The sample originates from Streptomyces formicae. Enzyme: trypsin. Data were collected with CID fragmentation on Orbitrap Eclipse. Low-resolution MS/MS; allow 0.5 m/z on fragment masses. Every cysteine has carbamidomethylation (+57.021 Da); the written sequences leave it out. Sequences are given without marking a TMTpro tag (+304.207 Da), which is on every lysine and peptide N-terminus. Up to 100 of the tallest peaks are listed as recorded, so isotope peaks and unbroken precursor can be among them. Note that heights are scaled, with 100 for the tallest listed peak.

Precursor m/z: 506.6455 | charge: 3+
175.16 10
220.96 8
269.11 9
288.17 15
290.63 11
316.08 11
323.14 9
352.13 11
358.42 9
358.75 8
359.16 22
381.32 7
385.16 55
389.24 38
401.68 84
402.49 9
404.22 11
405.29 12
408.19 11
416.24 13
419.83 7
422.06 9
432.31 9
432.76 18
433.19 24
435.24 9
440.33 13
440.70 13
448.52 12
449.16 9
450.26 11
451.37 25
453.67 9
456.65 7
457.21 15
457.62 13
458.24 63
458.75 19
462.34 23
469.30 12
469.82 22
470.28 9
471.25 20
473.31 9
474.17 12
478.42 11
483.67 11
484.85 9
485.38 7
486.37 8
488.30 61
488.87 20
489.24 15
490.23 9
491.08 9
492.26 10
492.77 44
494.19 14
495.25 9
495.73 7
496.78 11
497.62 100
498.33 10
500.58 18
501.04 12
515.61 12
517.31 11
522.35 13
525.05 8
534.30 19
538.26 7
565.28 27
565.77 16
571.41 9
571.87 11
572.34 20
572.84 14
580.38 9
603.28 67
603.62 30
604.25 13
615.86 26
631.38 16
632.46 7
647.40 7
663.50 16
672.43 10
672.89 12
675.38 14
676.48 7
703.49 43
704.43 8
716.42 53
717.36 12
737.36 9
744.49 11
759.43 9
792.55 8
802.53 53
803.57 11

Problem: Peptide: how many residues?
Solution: 11 residues in total.

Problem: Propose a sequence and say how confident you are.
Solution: VLGEVLDVTLR
Reliability: 0.99

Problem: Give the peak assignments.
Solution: {"175.16": "y1 +R", "288.17": "y2 +L", "389.24": "y3 +T", "488.30": "y4 +V", "603.28": "y5 +D", "716.42": "y6 +L", "358.75": "y6++", "408.19": "y7++ +V", "404.22": "b1 +V", "517.31": "b2 +L", "703.49": "b4 +GE", "802.53": "b5 +V", "401.68": "b5++", "458.24": "b6++ +L", "565.28": "b8++ +DV", "615.86": "b9++ +T", "672.43": "b10++ +L", "471.25": "y4-NH3", "704.43": "b4 M+1", "717.36": "y6 M+1", "803.57": "b5 M+1"}

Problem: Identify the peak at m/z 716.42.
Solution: The ion y6 accounts for m/z 716.42: the last 6 residues (LDVTLR), charge 1+.

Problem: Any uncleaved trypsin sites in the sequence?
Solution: Zero.